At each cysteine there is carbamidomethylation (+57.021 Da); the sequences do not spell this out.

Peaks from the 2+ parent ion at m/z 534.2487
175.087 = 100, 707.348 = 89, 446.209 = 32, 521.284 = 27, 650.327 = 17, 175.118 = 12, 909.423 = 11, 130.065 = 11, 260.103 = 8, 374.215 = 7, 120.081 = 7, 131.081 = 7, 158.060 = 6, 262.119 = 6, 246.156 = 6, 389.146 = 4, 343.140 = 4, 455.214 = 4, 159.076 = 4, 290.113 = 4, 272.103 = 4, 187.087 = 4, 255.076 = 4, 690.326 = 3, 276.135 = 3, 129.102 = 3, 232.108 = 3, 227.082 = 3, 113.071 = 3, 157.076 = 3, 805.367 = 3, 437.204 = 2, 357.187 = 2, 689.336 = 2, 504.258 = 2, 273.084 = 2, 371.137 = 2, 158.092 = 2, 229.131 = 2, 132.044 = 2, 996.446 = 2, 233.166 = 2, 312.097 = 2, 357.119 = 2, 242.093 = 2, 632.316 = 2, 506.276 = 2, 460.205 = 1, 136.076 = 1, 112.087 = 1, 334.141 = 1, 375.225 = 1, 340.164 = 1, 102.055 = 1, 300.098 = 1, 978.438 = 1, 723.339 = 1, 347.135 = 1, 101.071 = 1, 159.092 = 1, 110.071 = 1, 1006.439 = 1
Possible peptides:
1. ASW(+15.99)GEFQAR | 0.75
2. anything else | 0.25
Neutral mass: 1066.483 Da
Assigned peaks: y6 = 707.348, y7-18(2+) = 446.209, y4 = 521.284, y5 = 650.327, y1 = 175.118, y7 = 909.423, internal W(+15.99)G = 260.103, y3 = 374.215, imm F = 120.081, a2 = 131.081, internal SW(+15.99)-28 = 262.119, y2 = 246.156, internal W(+15.99)GE = 389.146, b3-18 = 343.140, y7(2+) = 455.214, b2 = 159.076, internal SW(+15.99) = 290.113, internal SW(+15.99)-18 = 272.103, y6-17 = 690.326, internal FQ = 276.135, internal W(+15.99)G-28 = 232.108, y3-17 = 357.187, y6-18 = 689.336, y4-17 = 504.258, internal W(+15.99)GE-18 = 371.137, y1-17 = 158.092, y2-17 = 229.131, y8 = 996.446, y5-18 = 632.316, imm R-17 = 112.087, internal GEF = 334.141, imm E = 102.055, y8-18 = 978.438, internal SW(+15.99)G = 347.135, imm Q = 101.071, imm W = 159.092

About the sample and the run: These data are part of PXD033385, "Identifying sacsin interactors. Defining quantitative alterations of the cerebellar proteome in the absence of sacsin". Organisms in this study: Homo sapiens and Mus musculus. Sample conditions: strain: SH-SY5Y; material: SH-SY5Y cells differentiated into neurons; genotype: wild type; treatment: anti-sacsin immunoprecipitation; extract: sacsin immunoprecipitation eluate; method: Q Exactive HF. The peptides come from proteins digested with trypsin. Fragment ions were generated by HCD.